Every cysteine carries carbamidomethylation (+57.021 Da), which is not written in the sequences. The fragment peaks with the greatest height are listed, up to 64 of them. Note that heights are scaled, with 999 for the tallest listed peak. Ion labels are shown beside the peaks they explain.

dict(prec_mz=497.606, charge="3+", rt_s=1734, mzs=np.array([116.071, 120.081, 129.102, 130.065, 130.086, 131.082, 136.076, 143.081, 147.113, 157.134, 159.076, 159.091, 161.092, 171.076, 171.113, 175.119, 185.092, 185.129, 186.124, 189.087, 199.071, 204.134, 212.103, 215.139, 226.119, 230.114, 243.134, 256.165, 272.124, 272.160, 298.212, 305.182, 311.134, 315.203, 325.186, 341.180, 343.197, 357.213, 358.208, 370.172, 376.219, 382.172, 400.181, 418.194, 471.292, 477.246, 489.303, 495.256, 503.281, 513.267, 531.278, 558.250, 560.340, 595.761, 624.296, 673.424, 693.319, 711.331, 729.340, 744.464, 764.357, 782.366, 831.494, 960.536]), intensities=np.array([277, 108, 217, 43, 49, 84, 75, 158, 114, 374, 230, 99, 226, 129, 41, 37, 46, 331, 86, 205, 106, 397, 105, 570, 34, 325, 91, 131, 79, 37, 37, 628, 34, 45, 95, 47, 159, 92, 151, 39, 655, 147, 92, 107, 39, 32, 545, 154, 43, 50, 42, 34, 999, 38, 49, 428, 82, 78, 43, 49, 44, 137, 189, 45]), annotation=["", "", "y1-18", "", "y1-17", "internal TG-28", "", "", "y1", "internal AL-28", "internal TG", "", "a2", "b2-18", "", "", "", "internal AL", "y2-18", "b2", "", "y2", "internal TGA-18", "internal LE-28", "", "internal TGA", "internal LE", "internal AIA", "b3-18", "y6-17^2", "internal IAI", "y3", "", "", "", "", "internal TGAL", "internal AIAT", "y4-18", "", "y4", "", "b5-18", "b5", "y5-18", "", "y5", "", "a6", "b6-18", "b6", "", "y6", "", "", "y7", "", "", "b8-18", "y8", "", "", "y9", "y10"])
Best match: STTGALESAIAIATGK (prob. 0.99)
Modified residues: none | Elemental formula: C63H111N17O24 | Explained intensity: 80% | Cleavages seen: 12 of 15 | Protein: Pro-cathepsin H (CTSH, P09668) | Residues: 145-160 | Species: Homo sapiens | Measured neutral mass: 1489.796 Da | Order taken from the database: S1-T2, T3-A5

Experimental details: The sample is from Homo sapiens. Sample conditions: material: sputum. Protease: trypsin. Acquisition instrument: Q Exactive HF.